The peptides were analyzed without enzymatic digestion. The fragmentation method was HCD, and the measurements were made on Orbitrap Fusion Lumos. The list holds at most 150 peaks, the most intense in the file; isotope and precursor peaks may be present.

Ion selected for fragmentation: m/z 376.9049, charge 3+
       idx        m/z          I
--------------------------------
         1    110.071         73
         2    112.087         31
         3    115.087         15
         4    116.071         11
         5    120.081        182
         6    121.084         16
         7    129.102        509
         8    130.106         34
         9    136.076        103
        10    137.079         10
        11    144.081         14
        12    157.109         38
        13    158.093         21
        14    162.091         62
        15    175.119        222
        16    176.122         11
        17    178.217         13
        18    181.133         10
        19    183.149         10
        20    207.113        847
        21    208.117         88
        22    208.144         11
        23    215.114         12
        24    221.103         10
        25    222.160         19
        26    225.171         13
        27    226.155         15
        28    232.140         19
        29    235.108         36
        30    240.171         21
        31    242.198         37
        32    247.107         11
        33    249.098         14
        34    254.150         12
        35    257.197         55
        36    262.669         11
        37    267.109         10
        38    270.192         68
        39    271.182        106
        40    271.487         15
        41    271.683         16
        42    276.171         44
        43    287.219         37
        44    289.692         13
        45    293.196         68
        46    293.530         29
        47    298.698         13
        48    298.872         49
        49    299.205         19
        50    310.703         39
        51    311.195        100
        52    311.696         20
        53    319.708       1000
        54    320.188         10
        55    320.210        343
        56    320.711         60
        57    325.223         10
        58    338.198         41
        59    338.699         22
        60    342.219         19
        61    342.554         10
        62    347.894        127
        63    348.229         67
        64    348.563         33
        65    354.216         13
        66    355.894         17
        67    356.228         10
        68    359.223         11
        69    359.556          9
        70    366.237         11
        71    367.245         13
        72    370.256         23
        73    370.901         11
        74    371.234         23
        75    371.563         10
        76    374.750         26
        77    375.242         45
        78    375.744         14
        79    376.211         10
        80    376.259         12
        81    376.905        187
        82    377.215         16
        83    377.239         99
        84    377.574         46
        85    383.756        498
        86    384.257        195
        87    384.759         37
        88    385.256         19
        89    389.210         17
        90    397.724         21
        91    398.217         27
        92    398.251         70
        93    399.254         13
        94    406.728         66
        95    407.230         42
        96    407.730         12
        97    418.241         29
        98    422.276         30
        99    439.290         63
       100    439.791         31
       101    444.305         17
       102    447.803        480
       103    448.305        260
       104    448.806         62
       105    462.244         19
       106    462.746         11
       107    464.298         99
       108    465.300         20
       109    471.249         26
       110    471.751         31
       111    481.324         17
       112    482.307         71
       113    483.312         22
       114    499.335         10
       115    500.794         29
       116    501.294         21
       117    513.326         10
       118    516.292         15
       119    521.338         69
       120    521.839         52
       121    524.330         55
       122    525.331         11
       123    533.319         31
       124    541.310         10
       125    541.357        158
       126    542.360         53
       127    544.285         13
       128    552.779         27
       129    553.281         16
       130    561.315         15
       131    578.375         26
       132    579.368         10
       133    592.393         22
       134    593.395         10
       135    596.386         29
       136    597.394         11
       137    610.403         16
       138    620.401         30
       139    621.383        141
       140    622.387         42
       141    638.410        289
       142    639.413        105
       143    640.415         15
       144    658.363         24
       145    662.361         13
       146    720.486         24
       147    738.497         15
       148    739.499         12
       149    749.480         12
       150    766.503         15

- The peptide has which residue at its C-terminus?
  Arginine, symbol R.

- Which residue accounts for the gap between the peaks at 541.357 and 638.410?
  The gap equals 97.053 and corresponds to proline (P), which has a residue mass of 97.053.

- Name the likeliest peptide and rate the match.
  SFKKPPLRR, probability 0.99

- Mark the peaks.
  immonium R-NH3 (112.087); immonium F (120.081); immonium F 13C (121.084); y1-H2O (157.109); y1-NH3 (158.093); y1 (175.119); y1 13C (176.122); a2 (207.113); a2 13C (208.117); int(KP) (226.155); b2 (235.108); int(LR-CO) (242.198); int(KK) (257.197); y4-NH3 2+ (262.669); int(LR) (270.192); y4 2+ (271.182); y4 2+ 13C (271.683); int(FK) (276.171); y7 3+ (298.872); y7 3+ 13C (299.205); y5-NH3 2+ (311.195); y5-NH3 2+ 13C (311.696); y5 2+ (319.708); y5 2+ 13C (320.210); y5 2+ 13C2 (320.711); y8 3+ (347.894); y8 3+ 13C (348.229); y8 3+ 13C2 (348.563); int(PLR) (367.245); p-H2O 3+ (370.901); y6-NH3 2+ (375.242); y6-NH3 2+ 13C (375.744); p 3+ (376.905); p 3+ 13C (377.239); p 3+ 13C2 (377.574); y6 2+ (383.756); y6 2+ 13C (384.257); y6 2+ 13C2 (384.759); y7-NH3 2+ (439.290); y7-NH3 2+ 13C (439.791); y3 (444.305); y7 2+ (447.803); y7 2+ 13C (448.305); y7 2+ 13C2 (448.806); int(PPLR) (464.298); int(PPLR) 13C (465.300); y8 2+ (521.338); y8 2+ 13C (521.839); y4-NH3 (524.330); y4-NH3 13C (525.331); y4 (541.357); y4 13C (542.360); y5-NH3 (621.383); y5-NH3 13C (622.387); y5 (638.410); y5 13C (639.413); y5 13C2 (640.415); y6-NH3 (749.480); y6 (766.503)